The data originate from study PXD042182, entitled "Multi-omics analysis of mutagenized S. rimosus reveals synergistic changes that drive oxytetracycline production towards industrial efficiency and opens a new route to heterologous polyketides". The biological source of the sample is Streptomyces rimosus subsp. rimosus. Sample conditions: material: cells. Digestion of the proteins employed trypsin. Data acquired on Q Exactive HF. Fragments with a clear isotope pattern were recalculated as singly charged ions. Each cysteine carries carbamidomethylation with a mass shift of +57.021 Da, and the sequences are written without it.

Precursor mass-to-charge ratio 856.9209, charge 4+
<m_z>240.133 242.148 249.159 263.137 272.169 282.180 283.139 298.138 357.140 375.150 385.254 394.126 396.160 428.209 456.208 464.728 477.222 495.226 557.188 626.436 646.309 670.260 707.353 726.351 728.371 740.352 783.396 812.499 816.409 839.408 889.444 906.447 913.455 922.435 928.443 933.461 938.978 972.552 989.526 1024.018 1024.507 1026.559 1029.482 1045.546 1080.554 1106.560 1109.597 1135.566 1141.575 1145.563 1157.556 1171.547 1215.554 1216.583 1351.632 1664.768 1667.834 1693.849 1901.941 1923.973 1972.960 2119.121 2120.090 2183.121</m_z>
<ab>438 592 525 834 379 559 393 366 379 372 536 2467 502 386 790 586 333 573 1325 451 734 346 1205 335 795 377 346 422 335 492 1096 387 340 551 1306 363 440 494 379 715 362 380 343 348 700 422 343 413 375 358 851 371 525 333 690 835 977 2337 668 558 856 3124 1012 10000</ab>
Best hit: DDYYLVGTSEVPLAAYHM(ox)DEIVDADKLPLR, very likely, 90%
Mods: oxidation on M18; Formula: C153H234N36O51S; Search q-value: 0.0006; Neutral mass: 3423.654 Da; Order taken from the database: D1-Y3, V6-E10, P12-L13, A15-Y16, H17-D23, A24-D25, K26-L27, P28-R30
Annotation:
| m/z | ion |
|---|---|
| 385.254 | y3 |
| 626.436 | y5 |
| 812.499 | y7 |
| 1667.834 | y14 |
| 1901.941 | y16 |
| 1972.960 | y17 |
| 2183.121 | y19 |
| 728.371 | y19^3+ |
| 1141.575 | y20^2+ |
| 394.126 | b3 |
| 557.188 | b4 |
| 670.260 | b5 |
| 2119.121 | y19-64 |
| 1109.597 | y20-64^2+ |
| 282.180 | internal PLA |
| 375.150 | internal GTSE |